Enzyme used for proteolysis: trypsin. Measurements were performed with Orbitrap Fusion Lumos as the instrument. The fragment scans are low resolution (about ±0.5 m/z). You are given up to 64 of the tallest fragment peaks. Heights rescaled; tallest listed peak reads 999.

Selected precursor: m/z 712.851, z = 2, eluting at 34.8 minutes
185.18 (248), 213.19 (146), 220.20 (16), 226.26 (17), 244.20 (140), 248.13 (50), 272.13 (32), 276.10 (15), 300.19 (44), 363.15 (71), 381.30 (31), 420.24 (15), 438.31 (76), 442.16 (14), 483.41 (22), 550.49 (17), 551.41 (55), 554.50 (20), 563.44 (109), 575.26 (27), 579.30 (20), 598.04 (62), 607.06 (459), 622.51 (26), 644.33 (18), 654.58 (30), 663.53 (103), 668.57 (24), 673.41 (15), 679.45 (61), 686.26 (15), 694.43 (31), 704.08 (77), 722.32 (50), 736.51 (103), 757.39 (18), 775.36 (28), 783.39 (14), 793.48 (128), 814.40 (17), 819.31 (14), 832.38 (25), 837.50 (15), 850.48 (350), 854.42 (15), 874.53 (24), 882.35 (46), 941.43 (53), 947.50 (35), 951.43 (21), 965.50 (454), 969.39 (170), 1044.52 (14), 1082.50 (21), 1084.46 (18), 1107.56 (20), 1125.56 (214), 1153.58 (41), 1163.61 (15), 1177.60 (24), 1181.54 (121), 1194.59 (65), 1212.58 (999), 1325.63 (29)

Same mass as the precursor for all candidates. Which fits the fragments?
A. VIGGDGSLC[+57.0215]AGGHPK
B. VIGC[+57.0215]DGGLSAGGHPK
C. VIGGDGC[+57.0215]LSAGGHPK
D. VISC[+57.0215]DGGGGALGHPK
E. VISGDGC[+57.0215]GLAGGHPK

D.

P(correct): 99%
Annotated peaks: 185.18: a2 | 213.19: b2 | 244.20: y2 | 272.13: a3 | 300.19: b3 | 381.30: y3 | 420.24: y4-H2O | 438.31: y4 | 483.41: y11(2+) | 551.41: y5 | 563.44: y12(2+) | 575.26: b5 | 607.06: y13(2+) | 622.51: y6 | 663.53: y14(2+) | 679.45: y7 | 704.08: parent-H2O(2+) | 736.51: y8 | 775.36: a9 | 793.48: y9 | 832.38: y10-H2O | 850.48: y10 | 874.53: b10 | 947.50: y11-H2O | 965.50: y11 | 969.39: b11-H2O | 1044.52: b12 | 1107.56: y12-H2O | 1125.56: y12 | 1153.58: a13 | 1163.61: b13-H2O | 1181.54: b13 | 1194.59: y13-H2O | 1212.58: y13 | 1325.63: y14